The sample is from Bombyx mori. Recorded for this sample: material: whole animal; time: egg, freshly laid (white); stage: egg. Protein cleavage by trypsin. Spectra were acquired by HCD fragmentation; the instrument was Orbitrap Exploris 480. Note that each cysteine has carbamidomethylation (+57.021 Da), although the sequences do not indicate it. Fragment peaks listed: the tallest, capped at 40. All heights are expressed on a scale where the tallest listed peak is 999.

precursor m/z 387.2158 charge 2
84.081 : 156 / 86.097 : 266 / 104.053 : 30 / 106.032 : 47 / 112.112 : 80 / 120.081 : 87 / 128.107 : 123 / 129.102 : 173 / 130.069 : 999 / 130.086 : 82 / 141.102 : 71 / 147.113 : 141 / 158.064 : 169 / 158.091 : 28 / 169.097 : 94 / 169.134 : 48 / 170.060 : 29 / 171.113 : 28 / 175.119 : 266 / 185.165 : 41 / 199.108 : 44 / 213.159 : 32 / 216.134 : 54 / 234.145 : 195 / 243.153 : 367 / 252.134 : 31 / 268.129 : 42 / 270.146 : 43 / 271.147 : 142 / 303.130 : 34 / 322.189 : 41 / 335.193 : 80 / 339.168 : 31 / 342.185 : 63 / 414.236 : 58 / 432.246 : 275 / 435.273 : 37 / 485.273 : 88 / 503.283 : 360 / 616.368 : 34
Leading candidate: [Delta:H(2)C(2)]-MIAPTSK (very likely, 85%)
Monoisotopic mass: 772.4153 Da | Bonds covered: 6 of 6 | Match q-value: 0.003 | Source protein: Egg-specific protein (693022, Q17219) | Position in protein: 370-376
Fragment matches: 147.113 [y1] | 234.145 [y2] | 335.193 [y3] | 432.246 [y4] | 503.283 [y5] | 616.368 [y6] | 158.064 [b1] | 271.147 [b2] | 342.185 [b3] | 129.102 [y1-H2O] | 130.086 [y1-NH3] | 216.134 [y2-H2O] | 414.236 [y4-H2O] | 485.273 [y5-H2O] | 130.069 [a1] | 243.153 [a2] | 141.102 [int(AP-CO)] | 169.097 [int(AP)] | 171.113 [int(PT-CO)] | 199.108 [int(PT)] | 252.134 [int(APT-H2O)] | 270.146 [int(APT)] | 84.081 [imm(K-NH3)] | 86.097 [imm(L/I)] | 104.053 [imm(M)]